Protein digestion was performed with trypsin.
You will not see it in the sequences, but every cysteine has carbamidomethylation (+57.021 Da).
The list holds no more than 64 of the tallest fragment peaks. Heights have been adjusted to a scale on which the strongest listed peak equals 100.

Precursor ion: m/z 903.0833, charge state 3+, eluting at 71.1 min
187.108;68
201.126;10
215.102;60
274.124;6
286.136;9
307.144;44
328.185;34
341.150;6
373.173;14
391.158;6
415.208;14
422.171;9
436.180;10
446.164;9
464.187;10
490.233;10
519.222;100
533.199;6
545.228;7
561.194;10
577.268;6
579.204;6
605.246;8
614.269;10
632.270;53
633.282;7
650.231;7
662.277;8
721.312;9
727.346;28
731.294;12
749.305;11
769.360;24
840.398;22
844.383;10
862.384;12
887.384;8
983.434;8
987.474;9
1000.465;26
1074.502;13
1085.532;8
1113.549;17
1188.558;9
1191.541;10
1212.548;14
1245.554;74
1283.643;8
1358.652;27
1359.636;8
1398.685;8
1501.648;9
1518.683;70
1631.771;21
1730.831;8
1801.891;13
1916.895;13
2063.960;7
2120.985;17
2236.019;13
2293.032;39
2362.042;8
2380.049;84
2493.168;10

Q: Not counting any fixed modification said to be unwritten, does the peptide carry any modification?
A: No.

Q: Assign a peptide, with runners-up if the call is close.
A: DVLSGDGFDAVICLGNSFAHLPDCK
ID confidence: 99%

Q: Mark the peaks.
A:
187.108 a2
201.126 LS internal
215.102 b2
274.124 IC internal
286.136 DAV internal
307.144 y2
328.185 b3
373.173 LSGD internal
391.158 GFDA internal
415.208 b4
422.171 y3
519.222 y4
614.269 y11-H2O++
769.360 y6
840.398 y7
987.474 y8
1074.502 y9
1188.558 y10
1245.554 y11
1358.652 y12
1359.636 y12 isotope
1518.683 y13
1631.771 y14
1730.831 y15
1801.891 y16
1916.895 y17
2063.960 y18
2120.985 y19
2236.019 y20
2293.032 y21
2362.042 y22-H2O
2380.049 y22
2493.168 y23

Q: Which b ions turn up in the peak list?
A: b2, b3 and b4.

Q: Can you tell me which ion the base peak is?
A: The peak at m/z 519.222 belongs to y4, i.e. the last 4 residues (PDCK), charge 1+.

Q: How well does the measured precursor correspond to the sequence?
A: The theoretical value, m/z 903.0879, yields a relative error of -5.1 ppm.

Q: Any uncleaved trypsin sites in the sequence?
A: Missed cleavages: none.